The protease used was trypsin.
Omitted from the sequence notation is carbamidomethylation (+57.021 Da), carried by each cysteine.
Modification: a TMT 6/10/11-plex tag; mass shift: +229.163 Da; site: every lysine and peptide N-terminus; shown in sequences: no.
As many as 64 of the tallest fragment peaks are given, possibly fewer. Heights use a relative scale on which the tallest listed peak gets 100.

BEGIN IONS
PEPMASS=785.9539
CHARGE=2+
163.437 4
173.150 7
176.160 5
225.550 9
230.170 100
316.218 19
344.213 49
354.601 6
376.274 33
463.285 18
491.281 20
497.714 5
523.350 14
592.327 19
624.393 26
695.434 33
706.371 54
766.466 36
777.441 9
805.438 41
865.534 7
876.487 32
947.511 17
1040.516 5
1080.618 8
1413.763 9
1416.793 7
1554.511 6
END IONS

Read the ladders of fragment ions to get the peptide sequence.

From precursor m/z 785.9539 and charge 2+, the neutral mass comes to 1569.893 Da.

y-ion ladder, read starting at the C-terminus, from H2O plus a proton (19.018):
y1 376.274: +357.256 = K(+229.16)
y2 523.350: +147.076 = F
y3 624.393: +101.043 = T
y4 695.434: +71.041 = A
y5 766.466: +71.032 = A
y6 865.534: +99.068 = V
y8 1080.618: +215.084 = a gap, perhaps N + T, or Q + S
Subtracting the last y ion from MH+: 490.28 = a gap, perhaps F + N, after taking off the terminal +229.16

In the b series, reading runs from the N-terminus and begins at a proton (1.007):
b1 344.213: +343.206 = N with the terminal +229.16
b2 491.281: +147.068 = F
b3 592.327: +101.046 = T
b4 706.371: +114.044 = N
b5 805.438: +99.067 = V
b6 876.487: +71.049 = A
b7 947.511: +71.024 = A
Whole peptide (MH+, less water) minus the last b ion: 605.38 = a gap, not read here

The peptide NFTNVAATFK is the match, with a theoretical mass of 1569.892 Da.

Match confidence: secure, 99%
Annotated peaks: 230.170 -> intact tag, 316.218 -> a1, 344.213 -> b1, 376.274 -> y1, 463.285 -> a2, 491.281 -> b2, 523.350 -> y2, 592.327 -> b3, 624.393 -> y3, 695.434 -> y4, 706.371 -> b4, 766.466 -> y5, 777.441 -> parent-NH3++, 805.438 -> b5, 865.534 -> y6, 876.487 -> b6, 947.511 -> b7, 1080.618 -> y8